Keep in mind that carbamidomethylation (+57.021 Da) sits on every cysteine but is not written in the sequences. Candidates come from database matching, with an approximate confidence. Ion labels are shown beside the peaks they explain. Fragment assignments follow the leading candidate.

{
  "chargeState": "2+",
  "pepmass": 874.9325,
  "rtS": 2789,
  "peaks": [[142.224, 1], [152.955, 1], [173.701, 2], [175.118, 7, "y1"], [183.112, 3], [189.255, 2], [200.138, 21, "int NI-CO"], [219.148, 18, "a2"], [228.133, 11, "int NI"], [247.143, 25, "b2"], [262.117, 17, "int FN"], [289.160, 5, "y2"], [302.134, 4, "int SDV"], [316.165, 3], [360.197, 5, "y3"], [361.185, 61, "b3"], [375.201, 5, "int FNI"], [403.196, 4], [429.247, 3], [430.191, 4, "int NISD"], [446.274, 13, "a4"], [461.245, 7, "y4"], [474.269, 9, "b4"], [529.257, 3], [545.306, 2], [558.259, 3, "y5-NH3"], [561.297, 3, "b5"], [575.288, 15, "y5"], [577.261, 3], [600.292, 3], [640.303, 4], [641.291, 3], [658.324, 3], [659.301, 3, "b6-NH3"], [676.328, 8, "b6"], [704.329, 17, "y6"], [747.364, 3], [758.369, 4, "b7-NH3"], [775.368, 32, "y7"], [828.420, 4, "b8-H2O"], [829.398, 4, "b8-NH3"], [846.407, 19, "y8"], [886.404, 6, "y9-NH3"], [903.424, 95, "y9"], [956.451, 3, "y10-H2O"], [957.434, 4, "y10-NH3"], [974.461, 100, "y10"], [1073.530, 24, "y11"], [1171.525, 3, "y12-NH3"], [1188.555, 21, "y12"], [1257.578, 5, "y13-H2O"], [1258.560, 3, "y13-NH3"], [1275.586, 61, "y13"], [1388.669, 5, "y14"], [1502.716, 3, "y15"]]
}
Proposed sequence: VFNISDVAGAAENTANR
Match confidence: 99%
Other contenders: none found
Modified residues: none
Elemental formula: C73H117N23O27
Calculated monoisotopic mass: 1747.8489 Da
Precursor mass error: +0.9 ppm
Precursor neutral mass: 1747.850 Da
Order not shown by the fragments: V1-F2

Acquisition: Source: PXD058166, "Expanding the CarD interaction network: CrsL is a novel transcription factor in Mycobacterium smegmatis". Source organism: Mycolicibacterium smegmatis. FLAG pull-downs were used to find interaction partners of the essential transcription factor CarD and of ApeB in Mycobacterium smegmatis. Eluates from CarD-FLAG, ApeB-FLAG and untagged wild-type strains were analysed at exponential and stationary growth phase, one run each. Sample conditions: material: cells; genotype: wild type (untagged); time: stationary phase (24 h); medium: Middlebrook 7H9 with 0.2% glycerol and 0.05% Tween 80; extract: anti-FLAG immunoprecipitation eluate. The protease used was trypsin. The measurements used Orbitrap Fusion Lumos as the mass spectrometer and HCD for fragmentation.